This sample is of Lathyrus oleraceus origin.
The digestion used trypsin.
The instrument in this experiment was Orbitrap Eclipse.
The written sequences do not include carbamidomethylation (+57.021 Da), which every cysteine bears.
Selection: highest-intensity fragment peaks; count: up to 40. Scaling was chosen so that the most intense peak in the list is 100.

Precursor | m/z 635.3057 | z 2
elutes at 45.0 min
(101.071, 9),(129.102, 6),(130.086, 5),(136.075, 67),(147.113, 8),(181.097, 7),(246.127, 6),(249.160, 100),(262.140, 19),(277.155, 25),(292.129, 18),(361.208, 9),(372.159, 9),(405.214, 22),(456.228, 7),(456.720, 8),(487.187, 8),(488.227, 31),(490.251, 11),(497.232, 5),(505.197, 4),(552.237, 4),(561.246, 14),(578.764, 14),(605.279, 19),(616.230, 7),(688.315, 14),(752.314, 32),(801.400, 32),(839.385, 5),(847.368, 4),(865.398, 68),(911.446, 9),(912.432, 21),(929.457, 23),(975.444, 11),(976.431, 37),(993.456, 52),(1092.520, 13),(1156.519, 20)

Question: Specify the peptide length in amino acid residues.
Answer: The peptide is 10 residues long.

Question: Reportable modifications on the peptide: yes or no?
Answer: Yes, record oxidation on M5.

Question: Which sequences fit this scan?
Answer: IYQLM(ox)DEVDK - very strong

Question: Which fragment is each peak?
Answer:
| m/z | ion |
|---|---|
| 101.07 | immonium Q |
| 129.10 | y1-H2O |
| 130.09 | y1-NH3 |
| 136.08 | immonium Y |
| 147.11 | y1 |
| 249.16 | a2 |
| 262.14 | y2 |
| 277.16 | b2 |
| 292.13 | internal-YQ |
| 361.21 | y3 |
| 405.21 | b3 |
| 488.23 | y8-H2O(2+) |
| 490.25 | y4 |
| 497.23 | y8(2+) |
| 505.20 | internal-LM(ox)DE |
| 578.76 | y9(2+) |
| 605.28 | y5 |
| 688.32 | y6-CH4SO |
| 752.31 | y6 |
| 801.40 | y7-CH4SO |
| 865.40 | y7 |
| 929.46 | y8-CH4SO |
| 975.44 | y8-H2O |
| 976.43 | y8-NH3 |
| 993.46 | y8 |
| 1092.52 | y9-CH4SO |
| 1156.52 | y9 |

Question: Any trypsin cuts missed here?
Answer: No missed sites.

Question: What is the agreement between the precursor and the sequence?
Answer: Calc. m/z 635.3052, error +0.8 ppm.

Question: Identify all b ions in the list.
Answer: b2 and b3.

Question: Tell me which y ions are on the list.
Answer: y1, y2, y3, y4, y5, y6, y7, y8 and y9.